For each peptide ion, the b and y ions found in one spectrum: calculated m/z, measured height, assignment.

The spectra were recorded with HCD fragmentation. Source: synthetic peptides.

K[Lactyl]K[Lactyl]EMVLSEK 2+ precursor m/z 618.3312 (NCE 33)
147.113 [48] y1;
276.155 [11] y2;
331.165 [3] b4 2+;
363.187 [50] y3;
401.239 [36] b2;
476.271 [36] y4;
518.273 [5] y8 2+;
530.282 [33] b3;
575.340 [97] y5;
661.323 [21] b4;
706.380 [26] y6;
760.391 [19] b5;
835.423 [100] y7;
873.475 [8] b6;
1035.539 [48] y8

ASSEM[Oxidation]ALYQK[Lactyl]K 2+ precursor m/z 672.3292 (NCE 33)
147.113 [100] y1;
159.076 [26] b2;
347.229 [73] y2;
475.287 [36] y3;
638.351 [98] y4;
751.435 [61] y5;
822.472 [65] y6;
969.507 [37] y7;
1098.550 [20] y8

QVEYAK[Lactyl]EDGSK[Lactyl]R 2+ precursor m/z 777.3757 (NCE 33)
175.119 [100] y1;
228.134 [15] b2;
357.177 [20] b3;
599.291 [54] y9 2+;
634.315 [22] y5;
763.358 [34] y6;
963.474 [29] y7;
1034.511 [41] y8;
1197.575 [26] y9;
1326.617 [35] y10

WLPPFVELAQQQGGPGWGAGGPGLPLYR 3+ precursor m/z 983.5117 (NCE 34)
175.119 [48] y1;
300.171 [12] b2;
338.182 [10] y2;
548.319 [97] y4;
661.403 [5] y5;
815.477 [23] y7;
872.499 [22] y8;
929.520 [53] y9;
983.998 [47] y20 2+;
1000.557 [23] y10;
1057.579 [100] y11;
1243.658 [11] y12;
1397.732 [14] y14;
1511.775 [16] y16

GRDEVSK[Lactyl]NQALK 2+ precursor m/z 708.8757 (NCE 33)
147.113 [84] y1;
260.197 [65] y2;
329.157 [14] b3;
331.234 [25] y3;
458.199 [27] b4;
479.733 [25] b8 2+;
543.762 [61] b9 2+;
557.268 [36] b5;
573.336 [10] y5;
579.281 [55] b10 2+;
644.300 [20] b6;
844.416 [56] b7;
860.484 [13] y7;
958.459 [56] b8;
959.552 [11] y8;
1086.517 [43] b9;
1157.555 [100] b10;
1270.639 [70] b11

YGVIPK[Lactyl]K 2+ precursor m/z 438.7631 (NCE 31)
147.113 [19] y1;
221.092 [34] b2;
279.186 [1] y4 2+;
320.160 [23] b3;
328.721 [1] y5 2+;
347.229 [10] y2;
433.245 [2] b4;
444.282 [100] y3;
530.297 [2] b5;
557.366 [29] y4;
656.434 [6] y5;
713.456 [34] y6;
730.413 [1] b6

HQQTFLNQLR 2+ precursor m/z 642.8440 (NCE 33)
175.119 [70] y1;
266.125 [56] b2;
288.203 [12] y2;
530.305 [11] y4;
790.457 [18] y6;
891.505 [46] y7;
1019.563 [100] y8;
1147.622 [53] y9

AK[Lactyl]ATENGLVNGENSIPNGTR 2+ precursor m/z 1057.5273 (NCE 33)
175.119 [16] y1;
272.160 [31] b2;
343.198 [13] b3;
544.284 [100] y5;
657.368 [7] y6;
858.443 [12] y8;
1044.507 [15] y10;
1158.550 [25] y11;
1257.618 [16] y12;
1370.702 [6] y13;
1427.724 [8] y14

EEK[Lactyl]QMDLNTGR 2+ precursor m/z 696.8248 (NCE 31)
175.119 [54] y1;
232.140 [14] y2;
259.092 [6] b2;
333.188 [25] y3;
447.231 [37] y4;
459.209 [31] b3;
467.724 [2] y8 2+;
560.315 [47] y5;
567.782 [16] y9 2+;
587.267 [8] b4;
675.342 [62] y6;
718.308 [2] b5;
806.383 [100] y7;
833.335 [1] b6;
934.441 [69] y8;
946.419 [3] b7;
1134.557 [17] y9

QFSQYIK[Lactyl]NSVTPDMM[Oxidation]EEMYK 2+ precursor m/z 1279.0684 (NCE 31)
147.113 [20] y1;
276.134 [49] b2;
310.176 [16] y2;
363.166 [54] b3;
441.217 [44] y3;
491.225 [29] b4;
570.259 [26] y4;
634.320 [1] b10 2+;
654.288 [11] b5;
695.290 [1] y11 2+;
699.302 [21] y5;
846.337 [13] y6;
967.488 [21] b7;
977.378 [3] y7;
1081.531 [13] b8;
1092.405 [12] y8;
1124.484 [2] b18 2+;
1141.505 [2] y18 2+;
1189.457 [100] y9;
1267.632 [1] b10;
1290.505 [59] y10;
1368.679 [5] b11;
1476.605 [10] y12;
1590.648 [17] y13;
1790.765 [7] y14;
1903.849 [3] y15

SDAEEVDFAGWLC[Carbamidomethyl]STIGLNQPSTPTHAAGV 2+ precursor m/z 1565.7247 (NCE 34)
203.066 [13] b2;
274.103 [24] b3;
403.146 [18] b4;
454.241 [24] y5;
532.189 [28] b5;
631.257 [18] b6;
652.341 [71] y7;
746.284 [25] b7;
753.389 [21] y8;
893.352 [12] b8;
937.474 [100] y10;
1021.411 [10] b10;
1179.575 [26] y12;
1349.681 [46] y14;
1462.765 [13] y15;
1650.845 [18] y17;
1810.875 [12] y18

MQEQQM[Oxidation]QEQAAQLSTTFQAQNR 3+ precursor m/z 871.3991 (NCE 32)
175.119 [9] y1;
260.106 [20] b2;
289.162 [9] y2;
389.149 [18] b3;
417.220 [17] y3;
432.720 [1] y7 2+;
488.258 [22] y4;
517.208 [12] b4;
616.316 [21] y5;
645.266 [16] b5;
763.385 [27] y6;
792.302 [7] b6;
864.432 [29] y7;
920.360 [5] b7;
965.480 [27] y8;
984.466 [2] y17 2+;
1049.403 [6] b8;
1052.512 [100] y9;
1165.596 [26] y10;
1177.461 [3] b9;
1248.498 [4] b10;
1293.655 [18] y11;
1319.536 [6] b11;
1364.692 [4] y12;
1447.594 [1] b12;
1647.710 [1] b14